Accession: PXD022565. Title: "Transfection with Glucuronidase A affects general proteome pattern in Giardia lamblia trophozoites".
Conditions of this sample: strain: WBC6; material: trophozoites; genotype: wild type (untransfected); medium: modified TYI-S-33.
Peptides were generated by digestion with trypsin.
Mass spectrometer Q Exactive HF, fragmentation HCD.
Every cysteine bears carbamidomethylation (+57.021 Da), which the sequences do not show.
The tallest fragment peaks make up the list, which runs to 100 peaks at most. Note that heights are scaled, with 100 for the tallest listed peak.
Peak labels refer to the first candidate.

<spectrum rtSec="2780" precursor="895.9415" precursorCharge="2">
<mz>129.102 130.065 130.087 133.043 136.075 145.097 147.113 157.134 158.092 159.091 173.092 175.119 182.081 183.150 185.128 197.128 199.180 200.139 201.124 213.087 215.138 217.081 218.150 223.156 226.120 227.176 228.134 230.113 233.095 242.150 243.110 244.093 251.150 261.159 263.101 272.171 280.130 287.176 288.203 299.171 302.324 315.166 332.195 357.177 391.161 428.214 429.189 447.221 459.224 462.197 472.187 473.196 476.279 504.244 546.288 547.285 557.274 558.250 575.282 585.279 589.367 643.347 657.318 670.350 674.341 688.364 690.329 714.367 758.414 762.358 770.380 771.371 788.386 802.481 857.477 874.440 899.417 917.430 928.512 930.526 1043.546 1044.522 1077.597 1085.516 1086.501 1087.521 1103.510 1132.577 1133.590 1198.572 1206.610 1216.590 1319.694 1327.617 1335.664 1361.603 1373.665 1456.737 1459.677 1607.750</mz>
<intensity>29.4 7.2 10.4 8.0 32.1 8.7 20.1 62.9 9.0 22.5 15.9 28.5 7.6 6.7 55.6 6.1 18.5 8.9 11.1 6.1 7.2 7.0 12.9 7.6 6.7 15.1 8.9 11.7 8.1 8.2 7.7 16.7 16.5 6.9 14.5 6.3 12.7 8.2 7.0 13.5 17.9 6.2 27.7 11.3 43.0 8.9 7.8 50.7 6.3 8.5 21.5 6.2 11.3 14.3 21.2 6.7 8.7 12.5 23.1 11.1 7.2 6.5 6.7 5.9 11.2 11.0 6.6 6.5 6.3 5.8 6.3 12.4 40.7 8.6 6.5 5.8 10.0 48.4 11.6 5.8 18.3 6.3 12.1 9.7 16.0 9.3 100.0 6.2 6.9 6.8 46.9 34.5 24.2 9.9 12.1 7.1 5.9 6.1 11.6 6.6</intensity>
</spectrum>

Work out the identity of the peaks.
147.113,y1 +K
218.150,y2 +A
546.288,y5 +VDN
674.341,y6 +Q
788.386,y7 +N
917.430,y8 +E
459.224,y8²⁺
1103.510,y9 +W
1216.590,y10 +L
185.128,b2 +AI
332.195,b3 +F
447.221,b4 +D
575.282,b5 +Q
688.364,b6 +L
874.440,b7 +W
1459.677,b12
129.102,y1-H2O
130.087,y1-NH3
200.139,y2-H2O
201.124,y2-NH3
315.166,y3-NH3
657.318,y6-NH3
770.380,y7-H2O
771.371,y7-NH3
899.417,y8-H2O
1198.572,y10-H2O
557.274,b5-H2O
558.250,b5-NH3
670.350,b6-H2O
1327.617,b11-NH3
157.134,a2
547.285,a5
228.134,internal QV
242.150,internal QL
243.110,internal NQ
244.093,internal DQ
261.159,internal IF
263.101,internal FD
357.177,internal DQL
391.161,internal FDQ
504.244,internal IFDQ
159.091,immonium W

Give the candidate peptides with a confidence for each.
AIFDQLWENQVDNAK
How sure: confident, 99%
Runners-up: nothing close

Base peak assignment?
Ion: y9. m/z: 1103.510. Corresponds to the last 9 residues (WENQVDNAK), charge 1+.

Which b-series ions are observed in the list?
b2, b3, b4, b5, b6, b7 and b12.

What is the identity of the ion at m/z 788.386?
m/z 788.386 is due to y7, that is, the last 7 residues (NQVDNAK), charge 1+.

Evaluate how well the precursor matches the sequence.
m/z calculated: 895.9390. Resulting error: +2.8 ppm.